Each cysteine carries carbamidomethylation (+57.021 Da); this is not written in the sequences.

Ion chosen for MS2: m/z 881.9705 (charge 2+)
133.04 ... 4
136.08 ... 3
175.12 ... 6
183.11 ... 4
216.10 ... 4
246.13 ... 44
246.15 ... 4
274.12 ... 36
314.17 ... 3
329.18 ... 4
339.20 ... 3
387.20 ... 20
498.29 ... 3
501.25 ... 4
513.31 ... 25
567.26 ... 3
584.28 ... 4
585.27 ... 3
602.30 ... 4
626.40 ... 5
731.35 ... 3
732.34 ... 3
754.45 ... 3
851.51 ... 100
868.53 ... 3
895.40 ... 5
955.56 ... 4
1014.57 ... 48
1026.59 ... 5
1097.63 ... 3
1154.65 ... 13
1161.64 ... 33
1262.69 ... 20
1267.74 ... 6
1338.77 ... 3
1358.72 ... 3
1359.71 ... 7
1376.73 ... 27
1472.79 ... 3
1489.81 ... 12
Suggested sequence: CLLNTFYPQLPAVAR
ID confidence: firm
PTMs: only the fixed ones | Chemical formula: C81H127N21O21S | Error: +1.6 ppm | Intensity explained: 90% | Bond coverage: 11 of 14 | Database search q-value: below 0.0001 | Observed mass: 1761.926 Da | Residues the ladder does not order: C1-L2, P11-V13
Fragment ions:
133.04 ... 4 a1
136.08 ... 3 Y immonium
175.12 ... 6 y1
183.11 ... 4 ?
216.10 ... 4 int NT
246.13 ... 44 a2
246.15 ... 4 y2
274.12 ... 36 b2
314.17 ... 3 ?
329.18 ... 4 int LNT
339.20 ... 3 int PQL
387.20 ... 20 b3
498.29 ... 3 ?
501.25 ... 4 b4
513.31 ... 25 y5
567.26 ... 3 ?
584.28 ... 4 b5-H2O
585.27 ... 3 b5-NH3
602.30 ... 4 b5
626.40 ... 5 y6
731.35 ... 3 b6-H2O
732.34 ... 3 b6-NH3
754.45 ... 3 y7
851.51 ... 100 y8
868.53 ... 3 ?
895.40 ... 5 b7-NH3
955.56 ... 4 ?
1014.57 ... 48 y9
1026.59 ... 5 ?
1097.63 ... 3 ?
1154.65 ... 13 ?
1161.64 ... 33 y10
1262.69 ... 20 y11
1267.74 ... 6 ?
1338.77 ... 3 ?
1358.72 ... 3 y12-H2O
1359.71 ... 7 y12-NH3
1376.73 ... 27 y12
1472.79 ... 3 y13-NH3
1489.81 ... 12 y13

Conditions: Biological source: Pseudomonas aeruginosa PAO1. Sample conditions: strain: PAO1; material: cell lysate; medium: iron-starvation medium. Peptides were generated by digestion with trypsin. MS/MS acquired on Q Exactive.